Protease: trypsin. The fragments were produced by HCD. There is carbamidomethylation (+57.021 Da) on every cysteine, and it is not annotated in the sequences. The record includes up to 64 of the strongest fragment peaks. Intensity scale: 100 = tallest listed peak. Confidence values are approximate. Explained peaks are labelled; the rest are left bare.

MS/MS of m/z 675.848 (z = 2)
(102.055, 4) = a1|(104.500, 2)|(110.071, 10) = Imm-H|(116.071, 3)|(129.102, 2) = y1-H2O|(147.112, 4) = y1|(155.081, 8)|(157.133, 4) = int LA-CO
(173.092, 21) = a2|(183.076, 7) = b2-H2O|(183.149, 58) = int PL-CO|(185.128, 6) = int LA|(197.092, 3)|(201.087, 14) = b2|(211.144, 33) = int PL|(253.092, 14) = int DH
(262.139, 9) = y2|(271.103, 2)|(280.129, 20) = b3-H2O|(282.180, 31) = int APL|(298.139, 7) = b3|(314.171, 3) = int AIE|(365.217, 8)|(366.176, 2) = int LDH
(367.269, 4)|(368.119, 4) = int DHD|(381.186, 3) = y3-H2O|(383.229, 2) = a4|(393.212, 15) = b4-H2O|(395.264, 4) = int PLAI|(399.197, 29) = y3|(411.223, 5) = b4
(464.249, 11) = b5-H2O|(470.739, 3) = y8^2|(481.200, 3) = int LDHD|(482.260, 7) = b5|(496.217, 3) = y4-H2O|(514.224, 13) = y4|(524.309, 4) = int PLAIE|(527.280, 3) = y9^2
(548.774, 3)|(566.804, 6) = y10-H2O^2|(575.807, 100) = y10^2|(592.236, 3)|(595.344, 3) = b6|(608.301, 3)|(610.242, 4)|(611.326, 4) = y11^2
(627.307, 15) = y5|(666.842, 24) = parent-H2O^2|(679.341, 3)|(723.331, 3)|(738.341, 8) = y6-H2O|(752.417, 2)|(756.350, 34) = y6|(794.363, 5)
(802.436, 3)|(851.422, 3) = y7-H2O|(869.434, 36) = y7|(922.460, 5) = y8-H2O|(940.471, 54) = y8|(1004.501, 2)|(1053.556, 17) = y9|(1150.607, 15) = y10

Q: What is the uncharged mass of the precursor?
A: The calculation (m/z − 1.00728) × 2 returns 1349.681 Da.

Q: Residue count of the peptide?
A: Length: 12 residues.

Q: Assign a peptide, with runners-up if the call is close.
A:
1. EAPLAIELDHDK - 99%

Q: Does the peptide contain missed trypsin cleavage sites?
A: Zero missed sites.

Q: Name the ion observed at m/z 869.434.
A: The identity of the m/z 869.434 peak is y7: the last 7 residues (IELDHDK), charge 1+.